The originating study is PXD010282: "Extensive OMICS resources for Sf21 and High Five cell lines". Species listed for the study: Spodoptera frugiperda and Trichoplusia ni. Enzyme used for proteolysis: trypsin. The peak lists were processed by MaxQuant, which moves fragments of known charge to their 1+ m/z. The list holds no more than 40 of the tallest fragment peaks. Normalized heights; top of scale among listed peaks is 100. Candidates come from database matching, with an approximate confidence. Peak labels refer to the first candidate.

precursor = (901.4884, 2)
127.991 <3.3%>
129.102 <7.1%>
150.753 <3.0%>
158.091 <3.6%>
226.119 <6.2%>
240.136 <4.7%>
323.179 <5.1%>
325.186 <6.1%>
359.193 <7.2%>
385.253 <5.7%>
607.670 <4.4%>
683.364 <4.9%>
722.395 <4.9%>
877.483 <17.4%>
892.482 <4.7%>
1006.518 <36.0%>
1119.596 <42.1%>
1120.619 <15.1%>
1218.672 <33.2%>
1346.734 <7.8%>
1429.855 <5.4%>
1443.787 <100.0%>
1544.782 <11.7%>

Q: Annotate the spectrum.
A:
y1-NH3: 158.09
int(PQ): 226.12
b2-H2O: 240.14
int(PQV): 325.19
b3: 359.19
y3: 385.25
b6: 683.36
y12^2: 722.40
y7: 877.48
precursor-H2O^2: 892.48
y8: 1006.52
y9: 1119.60
y10: 1218.67
y11: 1346.73
y12: 1443.79

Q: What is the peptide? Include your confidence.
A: KETPQVIESIYEPLR (confidence 0.99)

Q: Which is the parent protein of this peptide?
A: Nesprin-1-like isoform X1 (LOC113497210, A0A7E5VVT2, Trichoplusia ni), residues 9971 to 9985.

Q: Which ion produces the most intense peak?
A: The annotation at m/z 1443.787 is y12, which stands for the last 12 residues (PQVIESIYEPLR), charge 1+.

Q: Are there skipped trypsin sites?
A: Uncut after K1; total 1.

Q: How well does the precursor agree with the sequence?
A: From the calculated m/z, 901.4884, an error of 0.0 ppm follows.